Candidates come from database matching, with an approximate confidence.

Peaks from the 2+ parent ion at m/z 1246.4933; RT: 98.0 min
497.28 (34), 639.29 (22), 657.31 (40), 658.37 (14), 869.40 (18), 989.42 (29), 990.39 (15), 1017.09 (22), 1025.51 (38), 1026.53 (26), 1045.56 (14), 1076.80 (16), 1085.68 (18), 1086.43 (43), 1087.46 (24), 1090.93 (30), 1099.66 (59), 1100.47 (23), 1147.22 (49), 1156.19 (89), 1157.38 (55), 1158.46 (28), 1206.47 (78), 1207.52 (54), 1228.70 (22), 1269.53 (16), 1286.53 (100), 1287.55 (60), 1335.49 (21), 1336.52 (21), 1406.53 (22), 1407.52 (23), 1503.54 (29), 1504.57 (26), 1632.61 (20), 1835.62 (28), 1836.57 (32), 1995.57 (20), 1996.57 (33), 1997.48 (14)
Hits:
* SAPLQC[Carbamidomethyl]PDGC[Carbamidomethyl]AEGC[Carbamidomethyl]QC[Carbamidomethyl]DSGFLY, probability 90%
Modified residues: carbamidomethylation on C6, carbamidomethylation on C10, carbamidomethylation on C14 and carbamidomethylation on C16; Chemical formula: C101H150N28O38S4; Error: +6.9 ppm; Cleavages seen: 7 of 21; Protein: IgGFc-binding protein (FCGBP, Q9Y6R7); Species: Homo sapiens; Order not shown by the fragments: S1-Q5, P7-D8, G9-C10, G13-C14, Q15-Y22
Ions assigned: 989.42 -> y8; 1206.47 -> y10; 1335.49 -> y11; 1406.53 -> y12; 1835.62 -> y16; 1995.57 -> y17; 497.28 -> b5; 657.31 -> b6; 869.40 -> b8; 1086.43 -> b10; 1286.53 -> b12; 1503.54 -> b14; 639.29 -> b6-18; 1269.53 -> b12-17; 658.37 -> b6 isotope; 990.39 -> y8 isotope; 1087.46 -> b10 isotope; 1207.52 -> y10 isotope; 1287.55 -> b12 isotope; 1336.52 -> y11 isotope; 1407.52 -> y12 isotope; 1504.57 -> b14 isotope; 1836.57 -> y16 isotope

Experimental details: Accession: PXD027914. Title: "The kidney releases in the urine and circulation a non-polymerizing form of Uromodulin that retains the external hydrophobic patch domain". Species of origin: Homo sapiens. The peptides come from proteins digested with chymotrypsin. Spectra were acquired by CID fragmentation. The fragment scans are low resolution (about ±0.5 m/z).